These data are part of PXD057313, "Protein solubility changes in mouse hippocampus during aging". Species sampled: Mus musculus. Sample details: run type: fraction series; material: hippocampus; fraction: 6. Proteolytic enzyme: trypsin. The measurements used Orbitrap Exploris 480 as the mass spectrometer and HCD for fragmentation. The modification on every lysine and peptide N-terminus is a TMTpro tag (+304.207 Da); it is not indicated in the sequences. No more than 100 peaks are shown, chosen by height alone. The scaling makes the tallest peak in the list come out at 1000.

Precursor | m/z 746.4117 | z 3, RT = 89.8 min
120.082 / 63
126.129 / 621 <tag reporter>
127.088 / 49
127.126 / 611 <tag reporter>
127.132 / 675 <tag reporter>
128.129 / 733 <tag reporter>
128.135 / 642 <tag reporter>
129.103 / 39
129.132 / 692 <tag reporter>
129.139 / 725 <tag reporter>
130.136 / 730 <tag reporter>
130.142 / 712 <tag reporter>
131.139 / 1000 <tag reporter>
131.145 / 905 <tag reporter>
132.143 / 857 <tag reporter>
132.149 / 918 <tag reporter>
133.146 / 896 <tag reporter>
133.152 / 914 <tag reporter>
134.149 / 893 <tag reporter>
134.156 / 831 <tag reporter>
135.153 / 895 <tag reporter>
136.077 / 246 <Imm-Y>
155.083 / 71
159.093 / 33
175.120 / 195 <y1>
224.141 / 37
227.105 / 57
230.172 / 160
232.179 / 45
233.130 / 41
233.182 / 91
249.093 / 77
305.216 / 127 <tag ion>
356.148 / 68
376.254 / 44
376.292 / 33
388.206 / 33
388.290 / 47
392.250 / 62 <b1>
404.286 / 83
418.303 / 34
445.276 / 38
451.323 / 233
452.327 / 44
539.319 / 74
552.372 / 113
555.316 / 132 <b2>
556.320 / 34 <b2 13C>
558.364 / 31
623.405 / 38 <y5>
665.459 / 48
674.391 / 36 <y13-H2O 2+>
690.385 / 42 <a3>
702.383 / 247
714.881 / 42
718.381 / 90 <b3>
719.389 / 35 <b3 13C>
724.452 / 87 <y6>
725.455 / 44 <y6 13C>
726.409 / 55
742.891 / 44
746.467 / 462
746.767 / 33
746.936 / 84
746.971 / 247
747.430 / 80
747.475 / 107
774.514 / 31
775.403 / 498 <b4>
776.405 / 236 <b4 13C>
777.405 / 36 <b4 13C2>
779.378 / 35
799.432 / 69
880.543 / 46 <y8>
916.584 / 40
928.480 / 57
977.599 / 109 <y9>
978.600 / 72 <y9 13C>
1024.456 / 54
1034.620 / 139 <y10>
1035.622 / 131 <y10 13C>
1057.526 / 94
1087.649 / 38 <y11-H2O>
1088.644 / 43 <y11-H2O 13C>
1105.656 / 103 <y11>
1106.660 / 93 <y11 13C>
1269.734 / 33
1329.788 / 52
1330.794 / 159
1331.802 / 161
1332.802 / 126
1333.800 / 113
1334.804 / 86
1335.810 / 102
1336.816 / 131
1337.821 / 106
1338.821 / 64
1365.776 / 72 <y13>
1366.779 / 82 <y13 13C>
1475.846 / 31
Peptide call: SYYGPPYAGPGVTHVIVR
Conf.: near certain
Mods: only the fixed ones
Calculated monoisotopic mass: 2236.1965 Da
Error: +7.5 ppm
Backbone bonds with an ion: 12 of 17
Protein match: Pleckstrin homology domain-containing family B member 1 (Plekhb1, Q9QYE9)
Residues: 191-208
Protein's organism: Mus musculus